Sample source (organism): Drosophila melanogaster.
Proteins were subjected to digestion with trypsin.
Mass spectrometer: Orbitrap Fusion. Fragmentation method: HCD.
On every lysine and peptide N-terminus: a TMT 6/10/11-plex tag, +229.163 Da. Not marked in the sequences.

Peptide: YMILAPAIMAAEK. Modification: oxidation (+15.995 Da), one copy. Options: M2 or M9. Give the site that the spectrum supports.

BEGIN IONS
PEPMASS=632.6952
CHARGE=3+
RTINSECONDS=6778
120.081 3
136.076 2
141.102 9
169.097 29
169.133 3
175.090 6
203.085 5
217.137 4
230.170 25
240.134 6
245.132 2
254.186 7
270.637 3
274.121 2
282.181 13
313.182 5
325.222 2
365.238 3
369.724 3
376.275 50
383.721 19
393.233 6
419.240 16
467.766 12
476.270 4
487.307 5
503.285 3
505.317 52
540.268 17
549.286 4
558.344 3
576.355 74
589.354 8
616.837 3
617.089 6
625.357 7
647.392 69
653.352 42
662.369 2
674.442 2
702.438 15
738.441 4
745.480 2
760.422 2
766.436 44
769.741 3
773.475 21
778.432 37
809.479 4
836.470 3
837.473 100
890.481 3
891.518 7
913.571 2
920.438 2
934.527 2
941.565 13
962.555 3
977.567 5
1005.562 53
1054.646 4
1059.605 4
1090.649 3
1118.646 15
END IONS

The fragment evidence, b_4 at 766.436, b_5 at 837.473 and b_7 at 1005.562, agrees with M2 but not with M9. Site assignment: M2 (YM[Oxidation]ILAPAIMAAEK).

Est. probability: 0.99
Fragment ions:
- imm(Y), 136.076
- internal AP-CO, 141.102
- internal AP, 169.097
- internal MA-CO, 175.090
- internal MA, 203.085
- internal IM-CO, 217.137
- whole tag, 230.170
- internal APA, 240.134
- internal IM, 245.132
- internal MAA, 274.121
- internal LAP, 282.181
- a_1, 365.238
- y_1, 376.275
- b_1, 393.233
- b_2-CH4SO, 476.270
- y_2-H2O, 487.307
- y_2, 505.317
- b_2, 540.268
- y_3-H2O, 558.344
- y_3, 576.355
- b_3-CH4SO, 589.354
- a_3, 625.357
- y_4, 647.392
- b_3, 653.352
- b_4-CH4SO, 702.438
- a_4, 738.441
- y_5-H2O, 760.422
- b_4, 766.436
- b_5-CH4SO, 773.475
- y_5, 778.432
- a_5, 809.479
- b_5, 837.473
- y_6, 891.518
- b_6, 934.527
- b_7-CH4SO, 941.565
- y_7, 962.555
- a_7, 977.567
- b_7, 1005.562
- b_8-CH4SO, 1054.646
- y_8, 1059.605
- a_8, 1090.649
- b_8, 1118.646